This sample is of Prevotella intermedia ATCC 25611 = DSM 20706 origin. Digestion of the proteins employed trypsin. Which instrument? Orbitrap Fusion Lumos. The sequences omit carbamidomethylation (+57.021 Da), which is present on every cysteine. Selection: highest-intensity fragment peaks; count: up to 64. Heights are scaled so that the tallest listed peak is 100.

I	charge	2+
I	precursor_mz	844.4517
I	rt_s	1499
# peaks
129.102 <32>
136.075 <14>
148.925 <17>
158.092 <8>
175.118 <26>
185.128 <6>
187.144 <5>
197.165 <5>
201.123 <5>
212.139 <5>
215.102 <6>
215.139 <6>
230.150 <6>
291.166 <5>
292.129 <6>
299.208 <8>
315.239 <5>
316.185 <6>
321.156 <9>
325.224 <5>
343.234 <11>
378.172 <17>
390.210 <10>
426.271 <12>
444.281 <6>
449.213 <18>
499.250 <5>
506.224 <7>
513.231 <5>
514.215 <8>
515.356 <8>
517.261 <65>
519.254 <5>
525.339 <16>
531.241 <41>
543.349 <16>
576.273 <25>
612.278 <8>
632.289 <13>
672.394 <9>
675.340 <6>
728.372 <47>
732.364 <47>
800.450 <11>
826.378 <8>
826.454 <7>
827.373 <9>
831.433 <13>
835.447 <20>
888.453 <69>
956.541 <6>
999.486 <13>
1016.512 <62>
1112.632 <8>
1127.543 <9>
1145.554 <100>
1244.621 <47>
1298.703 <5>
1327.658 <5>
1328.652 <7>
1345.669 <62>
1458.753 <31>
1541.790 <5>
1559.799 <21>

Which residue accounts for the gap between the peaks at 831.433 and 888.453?
Observed 57.020, residue mass 57.021, matched to glycine (G).

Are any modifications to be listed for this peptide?
Negative.

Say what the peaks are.
ion	m/z
y1	175.118
y3	390.210
y4	519.254
y5	576.273
y6	675.340
y7	732.364
y8	831.433
y9	888.453
y10	1016.512
y11	1145.554
y12	1244.621
y13	1345.669
y14	1458.753
y15	1559.799
b2	230.150
b3	343.234
b4	444.281
b5	543.349
b6	672.394
b7	800.450
b9	956.541
b11	1112.632
b13	1298.703
y1-NH3	158.092
y10-NH3	999.486
y11-H2O	1127.543
y13-H2O	1327.658
y13-NH3	1328.652
y15-H2O	1541.790
b2-H2O	212.139
b3-H2O	325.224
b4-H2O	426.271
b5-H2O	525.339
a3	315.239
a5	515.356
precursor-H2O++	835.447
int. TI-CO	187.144
int. TV	201.123
int. TI	215.139
int. TIT	316.185

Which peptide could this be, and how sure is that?
#1 KTITVEQGVGVGETNR (99%)